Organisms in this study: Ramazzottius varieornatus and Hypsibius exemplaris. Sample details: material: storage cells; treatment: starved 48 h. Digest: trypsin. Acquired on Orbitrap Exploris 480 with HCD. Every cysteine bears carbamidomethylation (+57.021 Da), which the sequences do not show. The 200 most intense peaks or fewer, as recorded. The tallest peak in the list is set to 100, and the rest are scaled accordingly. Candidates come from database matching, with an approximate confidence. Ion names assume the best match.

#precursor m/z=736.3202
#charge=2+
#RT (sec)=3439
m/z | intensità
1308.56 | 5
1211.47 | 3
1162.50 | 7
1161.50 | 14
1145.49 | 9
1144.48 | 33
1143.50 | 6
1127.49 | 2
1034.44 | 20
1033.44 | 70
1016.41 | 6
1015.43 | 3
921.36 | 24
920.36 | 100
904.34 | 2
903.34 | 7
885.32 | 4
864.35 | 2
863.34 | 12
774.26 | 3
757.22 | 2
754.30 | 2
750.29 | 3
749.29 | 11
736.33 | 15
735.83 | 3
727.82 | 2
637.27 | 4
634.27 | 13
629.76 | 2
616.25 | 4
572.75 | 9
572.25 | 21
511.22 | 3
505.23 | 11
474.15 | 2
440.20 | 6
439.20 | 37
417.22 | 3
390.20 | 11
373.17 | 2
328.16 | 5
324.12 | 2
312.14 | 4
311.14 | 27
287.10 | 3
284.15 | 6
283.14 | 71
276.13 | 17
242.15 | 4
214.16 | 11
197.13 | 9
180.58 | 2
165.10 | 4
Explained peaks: 390.20 y3 +NEK; 505.23 y4 +D; 634.27 y5 +E; 749.29 y6 +D; 863.34 y7 +N; 920.36 y8 +G; 1033.44 y9 +I; 1161.50 y10 +Q; 1308.56 y11 +F; 311.14 b2 +YF; 439.20 b3 +Q; 373.17 y3-NH3; 616.25 y5-H2O; 903.34 y8-NH3; 1015.43 y9-H2O; 1016.41 y9-NH3; 1143.50 y10-H2O; 1144.48 y10-NH3; 572.25 y10-H2O²⁺; 283.14 a2; 214.16 int. QI-CO; 242.15 int. QI; 287.10 int. GND; 474.15 int. NDED; 284.15 a2 isotope; 312.14 b2 isotope; 440.20 b3 isotope; 572.75 y10-H2O²⁺ isotope; 864.35 y7 isotope; 904.34 y8-NH3 isotope; 921.36 y8 isotope; 1034.44 y9 isotope; 1162.50 y10 isotope
Matches:
1) YFQIGNDEDNEK (99%)
Modifications: none | Theoretical neutral mass: 1470.6263 Da | Bonds covered: 9 of 11 | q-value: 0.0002 | Observed mass: 1470.626 Da | Residues the ladder does not order: N10-K12